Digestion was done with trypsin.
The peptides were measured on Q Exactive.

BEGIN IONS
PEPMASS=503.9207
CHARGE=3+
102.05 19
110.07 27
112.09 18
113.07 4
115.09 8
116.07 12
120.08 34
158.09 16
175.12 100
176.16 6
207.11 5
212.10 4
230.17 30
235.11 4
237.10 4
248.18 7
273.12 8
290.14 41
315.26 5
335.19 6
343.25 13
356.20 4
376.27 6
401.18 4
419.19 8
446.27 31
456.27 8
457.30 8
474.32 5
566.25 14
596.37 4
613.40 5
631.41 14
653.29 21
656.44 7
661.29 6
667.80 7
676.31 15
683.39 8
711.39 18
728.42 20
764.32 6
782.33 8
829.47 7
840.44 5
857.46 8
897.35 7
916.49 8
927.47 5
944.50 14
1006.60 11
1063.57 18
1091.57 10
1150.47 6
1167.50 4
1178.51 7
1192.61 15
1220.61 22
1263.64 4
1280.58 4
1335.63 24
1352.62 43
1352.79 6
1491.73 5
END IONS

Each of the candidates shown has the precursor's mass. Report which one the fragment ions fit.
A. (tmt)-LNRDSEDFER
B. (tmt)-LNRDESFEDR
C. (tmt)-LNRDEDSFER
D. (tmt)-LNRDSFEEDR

B; (tmt)-LNRDESFEDR. Matches (b and y ions) = 11 for A, 17 for B, 11 for C and 13 for D.

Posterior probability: 0.99
Annotation:
- y1, 175.12
- y2, 290.14
- imm. F, 120.08
- intact tag, 230.17
- b9, 1335.63
- b8, 1220.61
- y5, 653.29
- b4, 728.42
- imm. E, 102.05
- b4-NH3, 711.39
- a7, 1063.57
- imm. R-NH3, 112.09
- y1-NH3, 158.09
- a8, 1192.61
- y4, 566.25
- b6, 944.50
- b1, 343.25
- b7, 1091.57
- b5, 857.46
- y6, 782.33
- y3, 419.19
- y2-NH3, 273.12
- b2, 457.30
- a5, 829.47
- y7, 897.35
- y6-H2O, 764.32
- y9-NH3, 1150.47
- b5-NH3, 840.44
- a1, 315.26
- b6-NH3, 927.47
- b3, 613.40
- int SF-CO, 207.11
- y3-H2O, 401.18
- b4-NH3 2+, 356.20
- int SF, 235.11
- y9, 1167.50
- b3-NH3, 596.37